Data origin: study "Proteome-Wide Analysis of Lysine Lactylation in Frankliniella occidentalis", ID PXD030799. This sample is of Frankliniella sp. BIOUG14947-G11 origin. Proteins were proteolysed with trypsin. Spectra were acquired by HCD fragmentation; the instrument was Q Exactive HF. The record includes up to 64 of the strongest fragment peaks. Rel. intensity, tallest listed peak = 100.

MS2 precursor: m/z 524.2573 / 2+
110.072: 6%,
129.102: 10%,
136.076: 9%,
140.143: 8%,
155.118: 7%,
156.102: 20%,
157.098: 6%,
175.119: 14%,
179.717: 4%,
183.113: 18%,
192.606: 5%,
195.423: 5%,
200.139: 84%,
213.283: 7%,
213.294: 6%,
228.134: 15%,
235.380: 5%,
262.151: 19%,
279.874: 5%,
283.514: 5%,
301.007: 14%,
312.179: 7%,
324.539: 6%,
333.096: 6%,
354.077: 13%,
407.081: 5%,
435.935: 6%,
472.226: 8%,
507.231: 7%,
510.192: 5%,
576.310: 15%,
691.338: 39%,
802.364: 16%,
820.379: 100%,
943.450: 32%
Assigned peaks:
| m/z | ion |
|---|---|
| 175.119 | y1 |
| 200.139 | a2 |
| 228.134 | b2 |
| 262.151 | y2 |
| 576.310 | y4 |
| 691.338 | y5 |
| 802.364 | y6-H2O |
| 820.379 | y6 |
Proposed sequence: NLEDNK[Lactyl]SR, very likely
Theoretical neutral mass: 1046.4993 Da
Explained intensity: 56%
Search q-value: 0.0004
From protein: Enoyl-CoA delta isomerase 1, mitochondrial (LOC113211171, A0A6J1T3M9)
Residues whose order the peaks leave open: N1-L2, N5-K6